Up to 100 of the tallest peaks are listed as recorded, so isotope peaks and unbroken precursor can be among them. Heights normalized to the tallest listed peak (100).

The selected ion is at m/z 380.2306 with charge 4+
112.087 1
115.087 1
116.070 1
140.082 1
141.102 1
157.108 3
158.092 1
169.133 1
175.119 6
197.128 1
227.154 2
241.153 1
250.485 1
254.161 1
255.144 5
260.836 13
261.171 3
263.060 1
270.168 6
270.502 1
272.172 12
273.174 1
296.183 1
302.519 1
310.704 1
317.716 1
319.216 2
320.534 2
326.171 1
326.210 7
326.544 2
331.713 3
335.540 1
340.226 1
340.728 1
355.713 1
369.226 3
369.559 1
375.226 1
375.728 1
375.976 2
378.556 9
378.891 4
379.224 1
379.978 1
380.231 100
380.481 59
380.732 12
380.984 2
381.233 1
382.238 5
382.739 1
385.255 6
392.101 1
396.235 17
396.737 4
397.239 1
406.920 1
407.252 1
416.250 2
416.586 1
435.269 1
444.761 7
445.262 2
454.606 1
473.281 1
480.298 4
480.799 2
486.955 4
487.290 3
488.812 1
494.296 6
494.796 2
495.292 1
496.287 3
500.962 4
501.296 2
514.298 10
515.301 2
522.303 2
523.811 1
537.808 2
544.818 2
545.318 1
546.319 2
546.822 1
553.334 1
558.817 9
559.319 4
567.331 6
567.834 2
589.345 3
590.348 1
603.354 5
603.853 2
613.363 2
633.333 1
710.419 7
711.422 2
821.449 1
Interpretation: RRPLREPVEIPR (99%)
Elemental formula: C66H116N24O17 | Calculated monoisotopic mass: 1516.8950 Da | Precursor mass error: -1.1 ppm | Precursor neutral mass: 1516.893 Da
Peaks accounted for:
175.12  y1
272.17  y2
385.26  y3
514.30  y4
613.36  y5
710.42  y6
355.71  y6++
603.35  y10++
454.61  y11+++
157.11  b2++
340.23  b5++
227.15  b5+++
270.17  b6+++
302.52  b7+++
335.54  b8+++
567.33  b9++
378.56  b9+++
416.25  b10+++
158.09  y1-NH3
254.16  y2-H2O
255.14  y2-NH3
496.29  y4-H2O
821.45  y7-H2O
546.32  y9-NH3++
296.18  b2-NH3
331.71  b5-NH3++
396.24  b6-NH3++
444.76  b7-NH3++
494.30  b8-NH3++
558.82  b9-NH3++
375.73  prec-H2O++++
375.98  prec-NH3++++
380.23  prec++++
169.13  internal PV-CO
197.13  internal PV
326.17  internal EPV
112.09  imm(R-NH3)
270.50  b6+++ iso1
273.17  y2 iso1
340.73  b5++ iso1
378.89  b9+++ iso1
379.22  b9+++ iso2
380.48  prec++++ iso1
380.73  prec++++ iso2
380.98  prec++++ iso3
396.74  b6-NH3++ iso1
397.24  b6-NH3++ iso2
416.59  b10+++ iso1
445.26  b7-NH3++ iso1
494.80  b8-NH3++ iso1
515.30  y4 iso1
546.82  y9-NH3++ iso1
559.32  b9-NH3++ iso1
567.83  b9++ iso1
603.85  y10++ iso1
711.42  y6 iso1

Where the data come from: The sample material stems from Homo sapiens. The digestion used trypsin. How were the ions fragmented? By HCD.